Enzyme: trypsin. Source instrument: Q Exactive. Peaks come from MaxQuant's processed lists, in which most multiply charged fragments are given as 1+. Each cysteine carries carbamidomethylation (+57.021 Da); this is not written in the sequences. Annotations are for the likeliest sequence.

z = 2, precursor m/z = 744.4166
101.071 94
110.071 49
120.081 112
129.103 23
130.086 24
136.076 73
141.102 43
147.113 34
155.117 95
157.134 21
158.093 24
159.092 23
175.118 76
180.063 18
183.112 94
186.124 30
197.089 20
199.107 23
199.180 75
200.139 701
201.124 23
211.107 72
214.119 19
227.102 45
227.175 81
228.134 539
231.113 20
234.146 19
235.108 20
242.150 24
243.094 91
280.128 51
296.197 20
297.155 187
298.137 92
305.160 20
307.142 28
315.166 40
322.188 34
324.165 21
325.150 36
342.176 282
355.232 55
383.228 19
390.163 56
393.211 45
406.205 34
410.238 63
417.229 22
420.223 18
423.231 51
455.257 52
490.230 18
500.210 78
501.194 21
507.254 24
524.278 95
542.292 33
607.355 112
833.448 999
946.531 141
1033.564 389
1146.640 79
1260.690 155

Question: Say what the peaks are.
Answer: 120.081 Imm-F, 158.093 y1-NH3, 175.118 y1, 183.112 internal LS-H2O, 199.107 internal PE-CO, 200.139 a2, 201.124 internal LS, 211.107 b2-NH3, 227.102 internal PE, 228.134 b2, 280.128 internal PEA-H2O, 297.155 internal NLS-H2O, 298.137 internal PEA, 305.160 y2-NH3, 315.166 internal NLS, 322.188 y2, 324.165 b3-H2O, 325.150 b3-NH3, 342.176 b3, 406.205 y3-NH3, 417.229 y7^2, 423.231 y3, 455.257 b4, 524.278 b5-H2O, 542.292 b5, 607.355 y5, 833.448 y7, 946.531 y8, 1033.564 y9, 1146.640 y10, 1260.690 y11

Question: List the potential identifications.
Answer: NINLSIPEAITFR
Probability: 0.99

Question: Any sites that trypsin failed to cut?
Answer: No, none.

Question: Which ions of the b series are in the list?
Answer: b2, b3, b4 and b5.

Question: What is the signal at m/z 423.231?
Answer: Peak at m/z 423.231, assigned y3: the last 3 residues (TFR), charge 1+.